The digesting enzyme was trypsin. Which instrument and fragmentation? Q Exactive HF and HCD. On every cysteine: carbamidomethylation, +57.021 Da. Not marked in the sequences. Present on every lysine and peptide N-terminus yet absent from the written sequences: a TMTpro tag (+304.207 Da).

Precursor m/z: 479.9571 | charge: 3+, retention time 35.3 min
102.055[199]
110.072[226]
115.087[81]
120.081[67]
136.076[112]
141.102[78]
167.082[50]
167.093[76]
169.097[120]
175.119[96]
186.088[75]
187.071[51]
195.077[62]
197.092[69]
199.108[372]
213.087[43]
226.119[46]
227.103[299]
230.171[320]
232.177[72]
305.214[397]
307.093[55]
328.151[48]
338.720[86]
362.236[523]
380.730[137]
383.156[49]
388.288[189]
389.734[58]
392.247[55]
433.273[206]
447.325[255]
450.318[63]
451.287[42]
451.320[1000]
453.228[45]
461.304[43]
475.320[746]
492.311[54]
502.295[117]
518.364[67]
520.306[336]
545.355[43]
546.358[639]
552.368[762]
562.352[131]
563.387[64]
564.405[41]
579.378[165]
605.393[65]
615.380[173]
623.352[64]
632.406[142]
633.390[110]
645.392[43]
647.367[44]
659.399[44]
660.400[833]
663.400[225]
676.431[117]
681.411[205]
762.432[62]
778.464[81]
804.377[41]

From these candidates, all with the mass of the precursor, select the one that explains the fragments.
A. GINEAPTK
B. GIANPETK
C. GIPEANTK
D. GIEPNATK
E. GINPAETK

Answer B: GIANPETK. Match counts for b and y ions: 4 for A, 9 for B, 4 for C, 4 for D and 5 for E.

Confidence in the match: 99%
Fragment matches: 451.320 y1; 552.368 y2; 681.411 y3; 778.464 y4; 389.734 y4^2; 362.236 b1; 475.320 b2; 546.358 b3; 660.400 b4; 663.400 y3-H2O; 380.730 y4-H2O^2; 447.325 a2; 518.364 a3; 632.406 a4; 186.088 int(AN); 199.108 int(PE-CO); 227.103 int(PE); 328.151 int(PET); 102.055 imm(E); 305.214 tag ion